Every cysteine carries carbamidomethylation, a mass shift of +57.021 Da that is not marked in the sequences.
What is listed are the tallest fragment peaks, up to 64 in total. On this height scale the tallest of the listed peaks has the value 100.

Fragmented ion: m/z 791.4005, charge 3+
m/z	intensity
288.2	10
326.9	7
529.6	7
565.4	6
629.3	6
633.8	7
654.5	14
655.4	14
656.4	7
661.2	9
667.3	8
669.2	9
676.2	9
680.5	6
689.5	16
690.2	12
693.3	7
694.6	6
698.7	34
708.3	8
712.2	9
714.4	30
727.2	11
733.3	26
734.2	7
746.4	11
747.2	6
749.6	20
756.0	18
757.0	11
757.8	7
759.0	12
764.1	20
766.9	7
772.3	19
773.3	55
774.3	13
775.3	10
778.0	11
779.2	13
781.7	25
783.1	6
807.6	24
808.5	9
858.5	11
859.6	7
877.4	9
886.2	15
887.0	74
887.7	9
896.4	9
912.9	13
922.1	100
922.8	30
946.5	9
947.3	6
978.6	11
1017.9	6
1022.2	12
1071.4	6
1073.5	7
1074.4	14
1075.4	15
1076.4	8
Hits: {"SSGPSLAGTVESRPQTPLSEASGR picked at isotope +1": 0.35}
Ion assignments: y(18)++ = 922.1, y(22)+++ = 733.3, y(15)++ = 807.6, y(20)++ = 1022.2, y(19)++ = 978.6, b(12)+ = 1073.5, y(13)++ = 693.3

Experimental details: Digested with trypsin. Ions fragmented via CID. Fragment masses are of low resolution, good to about 0.5 m/z.